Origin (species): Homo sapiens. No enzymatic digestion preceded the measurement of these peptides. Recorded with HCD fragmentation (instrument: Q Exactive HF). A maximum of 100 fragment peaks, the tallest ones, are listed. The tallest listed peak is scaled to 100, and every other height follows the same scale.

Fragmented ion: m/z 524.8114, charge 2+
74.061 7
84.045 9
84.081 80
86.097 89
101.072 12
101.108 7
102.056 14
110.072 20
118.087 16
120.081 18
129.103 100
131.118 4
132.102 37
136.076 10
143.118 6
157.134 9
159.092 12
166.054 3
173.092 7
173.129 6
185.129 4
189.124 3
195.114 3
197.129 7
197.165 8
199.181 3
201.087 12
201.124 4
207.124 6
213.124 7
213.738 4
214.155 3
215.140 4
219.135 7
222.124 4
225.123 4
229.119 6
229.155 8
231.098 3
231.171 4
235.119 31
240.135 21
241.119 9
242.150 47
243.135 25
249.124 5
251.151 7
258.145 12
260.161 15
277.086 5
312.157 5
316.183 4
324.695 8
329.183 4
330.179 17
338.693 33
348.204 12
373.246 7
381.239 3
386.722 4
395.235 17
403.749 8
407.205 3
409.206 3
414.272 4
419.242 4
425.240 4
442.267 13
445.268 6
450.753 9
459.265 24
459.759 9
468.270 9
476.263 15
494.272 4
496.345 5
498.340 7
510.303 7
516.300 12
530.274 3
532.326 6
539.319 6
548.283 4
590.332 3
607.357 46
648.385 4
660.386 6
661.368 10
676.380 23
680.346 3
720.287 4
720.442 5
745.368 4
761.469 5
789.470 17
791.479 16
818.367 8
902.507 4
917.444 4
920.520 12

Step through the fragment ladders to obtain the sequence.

The precursor sits at m/z 524.8114 with charge 2+, so the neutral mass is 1047.608 Da.

Starting from water plus a proton (19.018), the y series reads from the C-terminus:
y1 132.102: +113.084 = L/I
y2 260.161: +128.059 = Q
y3 373.246: +113.085 = L/I
y4 510.303: +137.057 = H
y5 607.357: +97.054 = P
y6 720.442: +113.085 = L/I
y7 791.479: +71.037 = A
y8 920.520: +129.041 = E
Remainder from the last y ion to MH+: 128.10 = K

Reading the b ions from the N-terminus, with a proton (1.007) as the start:
b2 258.145: +257.138 = a gap (could be E + K, or R + T, in either order)
b3 329.183: +71.038 = A
b4 442.267: +113.084 = L/I
b5 539.319: +97.052 = P
b6 676.380: +137.061 = H
b7 789.470: +113.090 = L/I
The last b ion falls 241.13 short of MH+ minus water, which corresponds to a gap (could be L/I + Q, in either order)

The matching sequence is KEALPHLQI, which has a calculated mass of 1047.608 Da. Telling L from I takes more than these masses.

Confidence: confident
Annotation: 86.10 -> L/I immonium; 84.08 -> K-NH3 immonium; 242.15 -> y2-H2O+; 607.36 -> y5+; 132.10 -> y1+; 338.69 -> b6++; 235.12 -> internal PH; 243.14 -> y2-NH3+; 459.27 -> b8++; 676.38 -> b6+; 240.14 -> b2-H2O+; 110.07 -> H immonium; 395.24 -> b7++; 789.47 -> b7+; 330.18 -> b6-NH3++; 791.48 -> y7+; 476.26 -> internal PHLQ; 260.16 -> y2+; 102.06 -> E immonium; 442.27 -> b4+; 101.07 -> Q immonium; 920.52 -> y8+; 201.09 -> internal EA; 516.30 -> prec-NH3++; 348.20 -> internal LPH; 258.15 -> b2+; 450.75 -> b8-NH3++; 84.05 -> E-H2O immonium; 157.13 -> internal AL-CO; 241.12 -> b2-NH3+; 510.30 -> y4+; 101.11 -> a1+; 373.25 -> y3+; 213.12 -> b4-NH3++; 251.15 -> internal HL; 173.09 -> internal EA-CO; 539.32 -> b5+; 207.12 -> internal PH-CO; 761.47 -> a7+; 720.44 -> y6+; 312.16 -> b3-NH3+; 419.24 -> internal ALPH; 414.27 -> a4+; 185.13 -> internal AL; 648.39 -> a6+; 902.51 -> y8-H2O+; 329.18 -> b3+; 386.72 -> b7-NH3++; 425.24 -> b4-NH3+; 590.33 -> y5-NH3+